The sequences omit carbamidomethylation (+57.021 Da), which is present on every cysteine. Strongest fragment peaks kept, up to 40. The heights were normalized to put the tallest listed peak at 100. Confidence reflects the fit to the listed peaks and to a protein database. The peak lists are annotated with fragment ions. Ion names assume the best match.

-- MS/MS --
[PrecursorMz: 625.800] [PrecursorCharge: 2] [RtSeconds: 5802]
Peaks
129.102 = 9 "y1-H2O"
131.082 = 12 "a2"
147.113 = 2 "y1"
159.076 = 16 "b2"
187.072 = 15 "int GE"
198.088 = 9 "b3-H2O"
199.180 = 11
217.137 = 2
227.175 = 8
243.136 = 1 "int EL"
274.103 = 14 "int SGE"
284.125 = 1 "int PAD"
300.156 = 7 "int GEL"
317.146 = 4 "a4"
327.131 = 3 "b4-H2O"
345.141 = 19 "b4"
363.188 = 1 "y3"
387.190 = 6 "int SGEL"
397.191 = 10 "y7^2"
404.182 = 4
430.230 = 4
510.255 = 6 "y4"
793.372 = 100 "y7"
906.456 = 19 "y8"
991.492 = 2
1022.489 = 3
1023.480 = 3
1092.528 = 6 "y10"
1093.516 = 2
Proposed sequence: ASGELPADFSEK
P(correct): 0.99
Could also be: none in contention
Monoisotopic mass: 1249.5826 Da; Matched intensity: 87%; Cleavages seen: 6 of 11; From protein: Transketolase (tktA, Q88D62); Protein positions: 328-339; Observed mass: 1249.585 Da

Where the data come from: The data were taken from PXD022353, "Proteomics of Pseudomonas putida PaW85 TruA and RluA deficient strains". Organism(s): Pseudomonas putida KT2440. Conditions of this sample: strain: PaW85 (KT2440 isogenic); material: whole cells; genotype: rluA deletion; medium: M9 glucose + casamino acids; time: mid-log phase. Peptides were generated by digestion with trypsin. Which instrument? LTQ Orbitrap XL.